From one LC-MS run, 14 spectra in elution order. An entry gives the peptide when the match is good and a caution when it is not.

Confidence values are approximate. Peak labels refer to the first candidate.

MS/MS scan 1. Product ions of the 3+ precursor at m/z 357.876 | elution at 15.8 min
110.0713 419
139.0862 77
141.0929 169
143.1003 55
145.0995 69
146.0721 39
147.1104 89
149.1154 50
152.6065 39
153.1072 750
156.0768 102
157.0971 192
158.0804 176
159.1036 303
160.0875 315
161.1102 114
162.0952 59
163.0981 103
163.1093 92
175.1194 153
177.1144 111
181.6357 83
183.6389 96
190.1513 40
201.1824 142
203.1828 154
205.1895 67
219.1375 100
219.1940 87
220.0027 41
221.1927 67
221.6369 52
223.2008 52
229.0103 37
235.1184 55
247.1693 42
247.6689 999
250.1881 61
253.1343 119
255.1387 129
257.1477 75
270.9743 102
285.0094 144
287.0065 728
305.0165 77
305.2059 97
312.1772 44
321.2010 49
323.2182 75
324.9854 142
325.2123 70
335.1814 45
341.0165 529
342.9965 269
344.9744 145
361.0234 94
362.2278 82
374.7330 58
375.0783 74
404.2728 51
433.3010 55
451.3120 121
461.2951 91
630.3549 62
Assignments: none made
Peptide candidates: unidentified
Neutral mass: 1070.606 Da

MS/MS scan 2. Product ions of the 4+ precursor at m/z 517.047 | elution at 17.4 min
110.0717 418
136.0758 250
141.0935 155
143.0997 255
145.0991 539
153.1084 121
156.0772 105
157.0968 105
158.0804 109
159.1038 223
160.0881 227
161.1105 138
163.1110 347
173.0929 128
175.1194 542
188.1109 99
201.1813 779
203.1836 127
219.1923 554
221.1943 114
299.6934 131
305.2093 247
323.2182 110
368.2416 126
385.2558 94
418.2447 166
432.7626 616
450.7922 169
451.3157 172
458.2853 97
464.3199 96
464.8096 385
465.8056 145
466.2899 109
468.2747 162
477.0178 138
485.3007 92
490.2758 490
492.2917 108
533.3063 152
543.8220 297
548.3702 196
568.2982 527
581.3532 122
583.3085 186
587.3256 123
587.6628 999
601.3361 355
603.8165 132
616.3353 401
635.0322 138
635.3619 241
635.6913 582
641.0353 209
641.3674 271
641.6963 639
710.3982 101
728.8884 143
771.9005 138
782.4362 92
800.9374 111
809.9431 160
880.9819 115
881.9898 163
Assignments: 175.12 [y1]; 368.24 [y3^2]; 432.76 [y4^2]; 490.28 [y5^2]; 583.31 [y7^2]; 533.31 [y8^3]; 468.27 [b1]; 450.79 [b2^2]; 543.82 [b4^2]; 601.34 [b5^2]; 136.08 [Imm-Y]; 305.21 [tag ion]
Peptide candidates:
#1 (itraq8)-YK(itraq8)ADDEK(itraq8)QR | 75%
Neutral mass: 2064.159 Da

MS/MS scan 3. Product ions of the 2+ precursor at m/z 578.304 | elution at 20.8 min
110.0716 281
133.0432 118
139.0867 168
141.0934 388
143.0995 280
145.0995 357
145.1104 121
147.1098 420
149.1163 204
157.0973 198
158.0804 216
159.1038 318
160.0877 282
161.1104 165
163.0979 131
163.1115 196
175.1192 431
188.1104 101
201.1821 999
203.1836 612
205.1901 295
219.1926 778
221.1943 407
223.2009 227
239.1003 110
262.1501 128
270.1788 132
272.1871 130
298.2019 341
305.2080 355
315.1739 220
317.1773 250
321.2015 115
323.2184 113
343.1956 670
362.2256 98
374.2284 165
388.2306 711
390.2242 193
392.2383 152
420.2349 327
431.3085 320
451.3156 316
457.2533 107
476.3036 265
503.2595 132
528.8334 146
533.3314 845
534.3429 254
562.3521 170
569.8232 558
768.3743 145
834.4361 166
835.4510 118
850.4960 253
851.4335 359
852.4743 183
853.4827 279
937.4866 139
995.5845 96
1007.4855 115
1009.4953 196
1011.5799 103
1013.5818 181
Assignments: none made
Peptide candidates: no reliable match
Neutral mass: 1154.593 Da

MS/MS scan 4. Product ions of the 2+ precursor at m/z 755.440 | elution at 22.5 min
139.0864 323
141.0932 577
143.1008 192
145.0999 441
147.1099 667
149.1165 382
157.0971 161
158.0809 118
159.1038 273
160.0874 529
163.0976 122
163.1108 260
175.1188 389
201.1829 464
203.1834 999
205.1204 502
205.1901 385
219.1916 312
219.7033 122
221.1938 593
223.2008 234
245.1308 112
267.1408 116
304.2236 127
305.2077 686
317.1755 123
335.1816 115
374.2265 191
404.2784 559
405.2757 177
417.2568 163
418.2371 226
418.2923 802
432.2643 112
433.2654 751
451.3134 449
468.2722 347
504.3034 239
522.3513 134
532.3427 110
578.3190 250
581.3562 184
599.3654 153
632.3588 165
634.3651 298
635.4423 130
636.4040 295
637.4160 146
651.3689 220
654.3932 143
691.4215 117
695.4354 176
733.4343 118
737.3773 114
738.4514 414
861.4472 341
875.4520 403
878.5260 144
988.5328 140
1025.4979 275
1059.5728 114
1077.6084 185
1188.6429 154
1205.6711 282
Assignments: 451.31 [y1]; 522.35 [y2]; 635.44 [y3]; 1077.61 [y7]; 433.27 [b1]; 875.45 [b5]; 988.53 [b6]; 1059.57 [b7]; 733.43 [y4-NH3]; 405.28 [a1]
Peptide candidates:
#1 (itraq8)-QQQADLAK(itraq8) | 40%
Neutral mass: 1508.865 Da

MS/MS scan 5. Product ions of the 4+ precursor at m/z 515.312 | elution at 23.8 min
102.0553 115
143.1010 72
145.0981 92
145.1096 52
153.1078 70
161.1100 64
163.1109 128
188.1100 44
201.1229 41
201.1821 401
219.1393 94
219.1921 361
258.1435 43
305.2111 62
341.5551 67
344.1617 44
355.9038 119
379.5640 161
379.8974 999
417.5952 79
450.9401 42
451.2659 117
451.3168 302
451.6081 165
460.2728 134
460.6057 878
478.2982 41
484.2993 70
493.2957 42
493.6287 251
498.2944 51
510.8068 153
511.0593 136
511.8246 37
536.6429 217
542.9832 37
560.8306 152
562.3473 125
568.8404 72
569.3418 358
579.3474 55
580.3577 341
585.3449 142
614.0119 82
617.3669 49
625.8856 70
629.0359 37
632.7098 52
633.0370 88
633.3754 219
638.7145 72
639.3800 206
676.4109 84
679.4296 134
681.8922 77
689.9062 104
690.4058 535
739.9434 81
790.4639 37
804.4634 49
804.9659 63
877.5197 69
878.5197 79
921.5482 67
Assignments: 451.32 [y1]; 580.36 [y2]; 679.43 [y3]; 921.55 [y5]; 511.82 [b3^2]; 341.56 [b3^3]; 569.34 [b4^2]; 379.90 [b4^3]; 625.89 [b5^2]; 417.60 [b5^3]; 690.41 [b6^2]; 460.61 [b6^3]; 739.94 [b7^2]; 493.63 [b7^3]; 804.46 [b8^2]; 536.64 [b8^3]; 562.35 [y2-H2O]; 790.46 [y4-H2O]; 560.83 [b4-NH3^2]; 617.37 [b5-NH3^2]; 681.89 [b6-NH3^2]; 510.81 [prec-H2O^4]; 511.06 [prec-NH3^4]; 102.06 [Imm-E]; 305.21 [tag ion]; 804.97 [b8^2 13C]
Peptide candidates:
#1 (itraq8)-RK(itraq8)EDIEVEK(itraq8) | 85%
Theoretical neutral mass: 2057.2249 Da | Bonds covered: 6 of 8 | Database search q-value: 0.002 | Protein: Hypoxia up-regulated protein 1 (HYOU, A0A411ASC0) | Neutral mass: 2057.219 Da

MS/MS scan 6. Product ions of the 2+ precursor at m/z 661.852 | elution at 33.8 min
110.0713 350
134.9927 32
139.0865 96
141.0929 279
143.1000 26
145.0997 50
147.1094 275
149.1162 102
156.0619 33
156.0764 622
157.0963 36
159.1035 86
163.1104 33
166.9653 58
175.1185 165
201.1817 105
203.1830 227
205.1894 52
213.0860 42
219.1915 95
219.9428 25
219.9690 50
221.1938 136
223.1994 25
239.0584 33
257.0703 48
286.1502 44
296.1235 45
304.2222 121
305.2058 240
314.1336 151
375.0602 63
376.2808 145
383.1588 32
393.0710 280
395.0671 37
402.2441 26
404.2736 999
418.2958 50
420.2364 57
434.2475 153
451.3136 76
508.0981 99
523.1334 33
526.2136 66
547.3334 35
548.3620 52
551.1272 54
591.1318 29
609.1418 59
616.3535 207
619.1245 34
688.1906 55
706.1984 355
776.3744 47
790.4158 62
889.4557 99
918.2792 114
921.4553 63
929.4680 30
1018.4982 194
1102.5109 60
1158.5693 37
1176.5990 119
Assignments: 175.12 [y1]; 402.24 [y3]; 776.37 [y6]; 889.46 [y7]; 434.25 [b1]; 547.33 [b2]; 790.42 [b4]; 921.46 [b5]; 286.15 [y2-NH3]
Peptide candidates:
#1 (itraq8)-ELDQMVQR | 65%
Neutral mass: 1321.689 Da

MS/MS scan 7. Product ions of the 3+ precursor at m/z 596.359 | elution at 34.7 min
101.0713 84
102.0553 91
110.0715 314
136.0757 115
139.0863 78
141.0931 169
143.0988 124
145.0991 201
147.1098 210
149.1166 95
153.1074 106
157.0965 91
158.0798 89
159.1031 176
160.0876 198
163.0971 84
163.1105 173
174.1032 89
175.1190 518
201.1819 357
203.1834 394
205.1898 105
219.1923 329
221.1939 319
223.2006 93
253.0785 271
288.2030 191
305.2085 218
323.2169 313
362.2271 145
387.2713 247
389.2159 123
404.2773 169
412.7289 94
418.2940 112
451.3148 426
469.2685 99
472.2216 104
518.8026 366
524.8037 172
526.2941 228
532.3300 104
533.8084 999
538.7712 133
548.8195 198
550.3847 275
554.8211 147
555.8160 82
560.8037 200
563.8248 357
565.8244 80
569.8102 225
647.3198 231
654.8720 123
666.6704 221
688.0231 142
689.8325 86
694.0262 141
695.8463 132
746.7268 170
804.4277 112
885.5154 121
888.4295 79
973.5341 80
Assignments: 451.31 [y1]; 550.38 [y2]; 412.73 [b4^2]; 469.27 [b5^2]; 526.29 [b6^2]; 569.81 [b7^2]; 654.87 [y9-H2O^2]; 560.80 [b7-H2O^2]; 305.21 [tag ion]
Peptide candidates:
#1 (itraq8)-RDTFINSVVK(itraq8) | 80%
Neutral mass: 1786.055 Da

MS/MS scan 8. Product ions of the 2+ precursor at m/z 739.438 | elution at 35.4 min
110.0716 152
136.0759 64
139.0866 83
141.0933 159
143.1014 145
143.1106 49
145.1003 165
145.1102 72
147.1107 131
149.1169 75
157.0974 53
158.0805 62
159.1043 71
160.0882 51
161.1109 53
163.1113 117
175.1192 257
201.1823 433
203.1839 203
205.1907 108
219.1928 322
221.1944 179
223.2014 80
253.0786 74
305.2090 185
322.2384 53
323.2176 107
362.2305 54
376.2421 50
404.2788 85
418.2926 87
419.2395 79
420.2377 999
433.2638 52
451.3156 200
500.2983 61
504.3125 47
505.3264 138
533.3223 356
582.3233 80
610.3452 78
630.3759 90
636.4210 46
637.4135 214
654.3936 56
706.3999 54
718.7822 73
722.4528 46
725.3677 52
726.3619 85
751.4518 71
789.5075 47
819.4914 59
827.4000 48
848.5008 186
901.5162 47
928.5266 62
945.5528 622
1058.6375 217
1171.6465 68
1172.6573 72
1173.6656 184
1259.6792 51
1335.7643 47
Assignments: 175.12 [y1]; 654.39 [y6]; 751.45 [y7]; 848.50 [y8]; 945.55 [y9]; 1058.64 [y10]; 420.24 [b1]; 533.32 [b2]; 630.38 [b3]; 928.53 [y9-NH3]; 1172.66 [b9-H2O]; 505.33 [a2]
Peptide candidates:
#1 (itraq8)-DLPPPPTPAIR | 85%
Theoretical neutral mass: 1476.8607 Da | Bonds covered: 6 of 10 | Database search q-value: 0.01 | Protein: Projectin (C7M84_009915, A0A423T5K0) | Neutral mass: 1476.861 Da

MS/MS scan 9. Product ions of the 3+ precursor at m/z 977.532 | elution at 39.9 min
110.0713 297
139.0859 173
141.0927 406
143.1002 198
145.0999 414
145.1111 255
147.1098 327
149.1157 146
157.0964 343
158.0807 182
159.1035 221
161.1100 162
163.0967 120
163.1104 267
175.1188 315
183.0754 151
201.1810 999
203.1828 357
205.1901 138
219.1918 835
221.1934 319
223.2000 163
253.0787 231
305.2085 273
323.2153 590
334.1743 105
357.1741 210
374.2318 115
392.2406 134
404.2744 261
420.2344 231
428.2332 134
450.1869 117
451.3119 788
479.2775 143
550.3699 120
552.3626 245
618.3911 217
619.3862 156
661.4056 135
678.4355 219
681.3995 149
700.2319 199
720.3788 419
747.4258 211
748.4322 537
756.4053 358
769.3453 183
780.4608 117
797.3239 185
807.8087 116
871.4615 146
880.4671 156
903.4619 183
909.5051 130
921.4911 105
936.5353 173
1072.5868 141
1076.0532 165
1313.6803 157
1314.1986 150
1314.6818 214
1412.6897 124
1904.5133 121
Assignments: none made
Peptide candidates: no confident match
Neutral mass: 2929.574 Da

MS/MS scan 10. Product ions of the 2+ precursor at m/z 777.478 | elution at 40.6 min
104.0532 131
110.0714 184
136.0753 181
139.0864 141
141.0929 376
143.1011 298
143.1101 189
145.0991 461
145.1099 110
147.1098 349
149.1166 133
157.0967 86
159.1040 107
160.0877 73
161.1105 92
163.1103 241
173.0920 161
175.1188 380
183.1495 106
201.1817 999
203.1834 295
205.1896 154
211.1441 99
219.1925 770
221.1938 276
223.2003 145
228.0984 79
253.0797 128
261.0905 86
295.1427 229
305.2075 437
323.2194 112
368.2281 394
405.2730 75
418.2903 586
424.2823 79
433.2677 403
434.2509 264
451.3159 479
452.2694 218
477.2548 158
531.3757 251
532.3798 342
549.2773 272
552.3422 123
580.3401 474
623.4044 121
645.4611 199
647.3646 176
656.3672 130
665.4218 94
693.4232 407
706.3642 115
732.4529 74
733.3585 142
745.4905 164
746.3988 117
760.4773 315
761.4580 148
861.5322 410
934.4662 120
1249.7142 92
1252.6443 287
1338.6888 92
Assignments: none made
Peptide candidates: unassigned
Neutral mass: 1552.941 Da

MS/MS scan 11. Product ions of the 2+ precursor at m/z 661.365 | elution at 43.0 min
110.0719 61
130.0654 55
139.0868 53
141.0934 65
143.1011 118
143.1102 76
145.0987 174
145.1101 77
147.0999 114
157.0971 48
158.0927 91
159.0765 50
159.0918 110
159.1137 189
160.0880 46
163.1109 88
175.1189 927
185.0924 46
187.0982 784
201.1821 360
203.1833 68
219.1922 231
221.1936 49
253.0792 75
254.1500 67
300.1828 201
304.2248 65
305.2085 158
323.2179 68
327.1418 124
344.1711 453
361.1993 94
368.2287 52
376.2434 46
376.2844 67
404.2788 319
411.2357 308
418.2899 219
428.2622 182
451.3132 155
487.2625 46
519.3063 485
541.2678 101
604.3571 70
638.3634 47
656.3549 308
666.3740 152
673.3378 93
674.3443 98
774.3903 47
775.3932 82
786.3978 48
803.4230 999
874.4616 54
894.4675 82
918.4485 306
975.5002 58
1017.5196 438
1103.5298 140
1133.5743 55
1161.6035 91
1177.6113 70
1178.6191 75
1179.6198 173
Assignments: 175.12 [y1]; 428.26 [y4]; 656.35 [y6]; 803.42 [y7]; 918.45 [y8]; 404.28 [b1]; 519.31 [b2]; 666.37 [b3]; 894.47 [b5]; 158.09 [y1-NH3]; 411.24 [y4-NH3]; 786.40 [y7-NH3]; 376.28 [a1]; 157.10 [internal GV]; 254.15 [internal PGV]
Peptide candidates:
#1 (itraq8)-VDFPMPGVR | 70%
Neutral mass: 1320.715 Da

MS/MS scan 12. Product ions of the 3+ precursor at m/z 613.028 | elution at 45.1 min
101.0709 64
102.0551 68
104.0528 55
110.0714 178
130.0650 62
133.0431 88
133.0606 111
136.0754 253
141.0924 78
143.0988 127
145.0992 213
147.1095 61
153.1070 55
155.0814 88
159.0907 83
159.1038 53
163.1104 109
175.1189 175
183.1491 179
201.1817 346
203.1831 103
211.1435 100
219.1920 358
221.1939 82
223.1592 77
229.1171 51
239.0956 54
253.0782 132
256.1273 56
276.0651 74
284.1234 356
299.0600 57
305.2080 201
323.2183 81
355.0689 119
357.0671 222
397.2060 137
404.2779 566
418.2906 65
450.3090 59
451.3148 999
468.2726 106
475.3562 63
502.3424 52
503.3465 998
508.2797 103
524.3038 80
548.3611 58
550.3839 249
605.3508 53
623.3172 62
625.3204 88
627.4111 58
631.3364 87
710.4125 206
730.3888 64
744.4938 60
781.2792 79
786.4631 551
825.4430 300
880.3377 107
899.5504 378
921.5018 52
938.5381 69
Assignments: 451.31 [y1]; 550.38 [y2]; 710.41 [y3]; 825.44 [y4]; 938.54 [y5]; 404.28 [b1]; 503.35 [b2]; 786.46 [b5]; 899.55 [b6]; 921.50 [y5-NH3]; 475.36 [a2]; 155.08 [internal PG]; 229.12 [internal ID]; 276.07 [internal DC(cam)]; 284.12 [internal PGE]; 397.21 [internal PGEL]; 625.32 [internal PGELID]; 102.06 [Imm-E]; 133.04 [Imm-C(cam)]
Peptide candidates:
#1 (itraq8)-VVPGELIDC(cam)VK(itraq8) | 99%
Theoretical neutral mass: 1836.0640 Da | Bonds covered: 8 of 10 | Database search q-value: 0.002 | Protein: Leucine-rich repeat-containing protein 47-like (C7M84_018891, A0A423SG83) | Neutral mass: 1836.062 Da

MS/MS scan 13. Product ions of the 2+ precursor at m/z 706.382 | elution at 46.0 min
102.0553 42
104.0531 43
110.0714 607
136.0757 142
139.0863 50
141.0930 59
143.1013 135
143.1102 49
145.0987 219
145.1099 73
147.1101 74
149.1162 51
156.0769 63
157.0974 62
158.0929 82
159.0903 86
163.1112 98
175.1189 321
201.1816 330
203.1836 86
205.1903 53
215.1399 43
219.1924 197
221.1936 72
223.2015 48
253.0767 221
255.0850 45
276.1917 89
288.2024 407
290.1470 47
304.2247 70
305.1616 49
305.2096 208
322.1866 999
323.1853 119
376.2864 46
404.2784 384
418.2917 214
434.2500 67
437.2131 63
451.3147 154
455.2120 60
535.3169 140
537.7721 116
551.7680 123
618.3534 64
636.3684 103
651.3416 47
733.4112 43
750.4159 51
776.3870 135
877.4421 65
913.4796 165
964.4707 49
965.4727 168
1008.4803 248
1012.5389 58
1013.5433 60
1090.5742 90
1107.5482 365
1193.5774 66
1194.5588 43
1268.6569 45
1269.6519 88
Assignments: 175.12 [y1]; 322.19 [y2]; 437.21 [y3]; 776.39 [y6]; 877.44 [y7]; 1008.48 [y8]; 404.28 [b1]; 535.32 [b2]; 636.37 [b3]; 733.41 [b4]; 1090.57 [b7]; 158.09 [y1-NH3]; 305.16 [y2-NH3]; 618.35 [b3-H2O]; 376.29 [a1]; 455.21 [internal PIED]; 102.06 [Imm-E]; 104.05 [Imm-M]; 305.21 [tag ion]
Peptide candidates:
#1 (itraq8)-VMTPIEDFR | 95%
Theoretical neutral mass: 1410.7484 Da | Bonds covered: 7 of 8 | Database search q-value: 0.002 | Protein: Beta-1,3-glucan binding protein (C7M84_011250, A0A423T1V1) | Neutral mass: 1410.749 Da

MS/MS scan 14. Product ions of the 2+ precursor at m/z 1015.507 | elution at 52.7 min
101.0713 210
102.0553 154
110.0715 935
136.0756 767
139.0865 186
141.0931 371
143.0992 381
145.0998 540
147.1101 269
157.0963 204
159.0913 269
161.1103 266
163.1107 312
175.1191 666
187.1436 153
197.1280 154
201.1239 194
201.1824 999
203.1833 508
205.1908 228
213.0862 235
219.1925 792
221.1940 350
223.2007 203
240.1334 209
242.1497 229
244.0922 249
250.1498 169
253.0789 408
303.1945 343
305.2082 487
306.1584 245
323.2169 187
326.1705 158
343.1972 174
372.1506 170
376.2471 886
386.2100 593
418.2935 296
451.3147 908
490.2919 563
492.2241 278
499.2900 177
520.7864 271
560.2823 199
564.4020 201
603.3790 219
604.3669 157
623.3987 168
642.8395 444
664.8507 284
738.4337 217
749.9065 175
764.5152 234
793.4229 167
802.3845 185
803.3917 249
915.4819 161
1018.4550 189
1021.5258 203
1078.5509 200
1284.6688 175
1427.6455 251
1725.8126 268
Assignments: 175.12 [y1]; 306.16 [y2]; 492.22 [y4]; 1427.65 [y12]; 376.25 [b1]; 490.29 [b2]; 603.38 [b3]; 101.07 [Imm-Q]; 102.06 [Imm-E]; 136.08 [Imm-Y]
Peptide candidates:
#1 (itraq8)-ANISSIVEQYEGEMR | 80%
Neutral mass: 2028.999 Da

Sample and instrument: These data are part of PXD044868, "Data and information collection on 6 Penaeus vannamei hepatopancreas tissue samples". Taxon: Penaeus vannamei. Protein cleavage by trypsin. MS instrument: Q Exactive HF.